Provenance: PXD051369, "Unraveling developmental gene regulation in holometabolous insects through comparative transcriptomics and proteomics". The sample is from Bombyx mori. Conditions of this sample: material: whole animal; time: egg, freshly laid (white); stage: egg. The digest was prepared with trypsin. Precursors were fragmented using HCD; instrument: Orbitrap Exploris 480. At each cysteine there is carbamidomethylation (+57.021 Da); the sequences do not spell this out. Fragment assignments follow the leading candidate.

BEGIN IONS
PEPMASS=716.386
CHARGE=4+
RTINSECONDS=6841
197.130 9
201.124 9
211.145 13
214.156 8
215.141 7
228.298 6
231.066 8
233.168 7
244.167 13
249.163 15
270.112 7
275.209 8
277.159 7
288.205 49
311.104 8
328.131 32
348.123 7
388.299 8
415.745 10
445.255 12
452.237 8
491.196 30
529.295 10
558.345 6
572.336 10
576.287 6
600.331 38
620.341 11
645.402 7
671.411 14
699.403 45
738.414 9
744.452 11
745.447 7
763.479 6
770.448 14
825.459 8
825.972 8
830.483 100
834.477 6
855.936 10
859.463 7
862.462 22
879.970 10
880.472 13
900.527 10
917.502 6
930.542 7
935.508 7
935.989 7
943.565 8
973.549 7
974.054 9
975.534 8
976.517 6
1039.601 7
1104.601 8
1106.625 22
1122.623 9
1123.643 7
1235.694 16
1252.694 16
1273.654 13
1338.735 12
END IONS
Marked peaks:
y2 +KK: 275.21
y3 +L: 388.30
y6 +FLD: 763.48
y8 +FE: 1039.60
y11 +ADI: 1338.74
y12^2 +H: 738.41
y14^2 +PW: 879.97
b5: 529.30
b6 +A: 600.33
b7 +V: 699.40
b8 +Y: 862.46
b9 +L: 975.53
b10 +E: 1104.60
b15^2: 855.94
y6-H2O: 745.45
y15-H2O^2: 935.51
y15-NH3^2: 935.99
a6: 572.34
a7: 671.41
a8: 834.48
y14^2 isotope: 880.47
Leading candidate: RPGAFAVYLEPWHADIFEFLDLKK
Conf.: 99%
Elemental formula: C139H200N32O34; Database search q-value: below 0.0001; Protein match: Ribonucleoside-diphosphate reductase (101741714, A0A8R2ALM6); Location: 300-323; Taxon: Bombyx mori; Residues the ladder does not order: R1-F5, P11-W12, A14-D15, F17-E18, F19-D21